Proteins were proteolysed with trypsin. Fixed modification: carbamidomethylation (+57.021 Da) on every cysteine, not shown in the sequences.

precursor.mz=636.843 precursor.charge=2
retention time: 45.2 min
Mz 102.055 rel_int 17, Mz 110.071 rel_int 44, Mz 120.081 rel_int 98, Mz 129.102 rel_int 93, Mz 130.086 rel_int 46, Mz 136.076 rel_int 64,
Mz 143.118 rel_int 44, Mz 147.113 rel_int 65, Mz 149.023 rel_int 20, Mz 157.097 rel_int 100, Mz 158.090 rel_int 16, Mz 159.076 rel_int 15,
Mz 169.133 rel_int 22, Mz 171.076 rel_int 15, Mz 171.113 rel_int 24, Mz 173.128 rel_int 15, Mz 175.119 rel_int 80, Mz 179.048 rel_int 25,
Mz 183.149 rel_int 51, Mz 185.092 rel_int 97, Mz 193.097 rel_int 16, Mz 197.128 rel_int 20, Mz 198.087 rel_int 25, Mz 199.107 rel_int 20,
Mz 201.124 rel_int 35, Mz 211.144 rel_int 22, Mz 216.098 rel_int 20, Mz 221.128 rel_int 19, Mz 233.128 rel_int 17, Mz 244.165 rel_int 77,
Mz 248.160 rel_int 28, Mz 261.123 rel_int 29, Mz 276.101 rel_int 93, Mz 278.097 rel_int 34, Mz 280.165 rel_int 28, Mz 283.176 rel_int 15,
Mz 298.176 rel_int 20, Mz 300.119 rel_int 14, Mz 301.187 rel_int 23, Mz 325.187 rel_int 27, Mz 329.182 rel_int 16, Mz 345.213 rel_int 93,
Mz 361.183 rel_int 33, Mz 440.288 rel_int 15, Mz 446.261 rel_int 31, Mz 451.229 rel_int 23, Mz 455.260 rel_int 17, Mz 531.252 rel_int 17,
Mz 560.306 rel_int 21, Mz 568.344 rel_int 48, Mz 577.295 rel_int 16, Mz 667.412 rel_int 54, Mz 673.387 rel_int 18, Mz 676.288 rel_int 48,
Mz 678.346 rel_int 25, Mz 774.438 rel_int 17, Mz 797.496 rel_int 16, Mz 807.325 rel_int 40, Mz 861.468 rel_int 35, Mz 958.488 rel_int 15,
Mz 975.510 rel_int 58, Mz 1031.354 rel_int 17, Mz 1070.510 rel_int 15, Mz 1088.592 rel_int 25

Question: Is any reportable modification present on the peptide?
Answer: The answer is no.

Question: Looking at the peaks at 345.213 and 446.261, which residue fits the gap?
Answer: The gap comes to 101.048. The residue that fits is threonine (T), residue mass 101.048.

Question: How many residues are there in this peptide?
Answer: Length: 12 residues.

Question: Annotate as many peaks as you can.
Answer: 147.113 -> y1 +K; 248.160 -> y2 +T; 345.213 -> y3 +P; 446.261 -> y4 +T; 560.306 -> y5 +N; 673.387 -> y6 +L; 774.438 -> y7 +T; 861.468 -> y8 +S; 975.510 -> y9 +N; 1088.592 -> y10 +L; 185.092 -> b2 +SP; 298.176 -> b3 +L; 129.102 -> y1-H2O; 130.086 -> y1-NH3; 958.488 -> y9-NH3; 280.165 -> b3-H2O; 157.097 -> a2; 325.187 -> PLN internal; 329.182 -> TLN internal

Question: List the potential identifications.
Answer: SPLNSTLNTPTK
How sure: very strong

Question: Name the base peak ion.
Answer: m/z 157.097 is labelled a2, which refers to the first 2 residues (SP), charge 1+, minus CO.